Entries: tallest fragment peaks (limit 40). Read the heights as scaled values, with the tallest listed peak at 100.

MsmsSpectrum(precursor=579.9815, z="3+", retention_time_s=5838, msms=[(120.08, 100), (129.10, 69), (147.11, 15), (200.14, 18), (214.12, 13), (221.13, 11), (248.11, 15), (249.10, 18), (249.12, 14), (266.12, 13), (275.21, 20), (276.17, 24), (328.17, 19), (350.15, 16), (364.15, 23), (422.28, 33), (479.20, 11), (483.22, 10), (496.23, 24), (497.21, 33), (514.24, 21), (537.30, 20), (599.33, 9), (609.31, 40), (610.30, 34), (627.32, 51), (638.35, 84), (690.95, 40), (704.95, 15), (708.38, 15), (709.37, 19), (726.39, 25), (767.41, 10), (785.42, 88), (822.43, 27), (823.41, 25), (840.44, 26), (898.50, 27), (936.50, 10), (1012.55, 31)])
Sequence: QHTFLVNLFTDFKK - confident
Mods: none
Chemical formula: C83H124N20O21
Calculated monoisotopic mass: 1736.9250 Da
Intensity explained: 90%
Bond coverage: 11 of 13
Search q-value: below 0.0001
Source protein: Eukaryotic translation initiation factor 3 subunit B (LOC113494682, A0A7E5VL21)
Protein positions: 135-148
Observed mass: 1736.923 Da
Order not shown by the fragments: Q1-H2, T3-F4
Fragment matches: {"imm F": 120.08, "y1-18": 129.10, "y1": 147.11, "internal-VN": 214.12, "internal-TF-28": 221.13, "b2-18": 248.11, "b2-17": 249.10, "internal-TF": 249.12, "b2": 266.12, "y2": 275.21, "internal-FK": 276.17, "b3-17": 350.15, "internal-FTD": 364.15, "y3": 422.28, "b4-18": 496.23, "b4-17": 497.21, "b4": 514.24, "y4": 537.30, "a5": 599.33, "b5-18": 609.31, "b5-17": 610.30, "b5": 627.32, "y5": 638.35, "b6-18": 708.38, "b6-17": 709.37, "b6": 726.39, "y6-18": 767.41, "y6": 785.42, "b7-18": 822.43, "b7-17": 823.41, "b7": 840.44, "y7": 898.50, "b8-17": 936.50, "y8": 1012.55}

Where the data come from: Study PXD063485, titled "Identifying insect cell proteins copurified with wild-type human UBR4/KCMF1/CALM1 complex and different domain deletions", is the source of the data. Source species: Trichoplusia ni. Recorded for this sample: strain: High Five cells; material: purified recombinant human UBR4/KCMF1/CALM1 complex with copurified insect proteins; extract: HisTrap affinity and size-exclusion purification. The protease used was trypsin. Instrument = Orbitrap Exploris 480; fragmentation = HCD.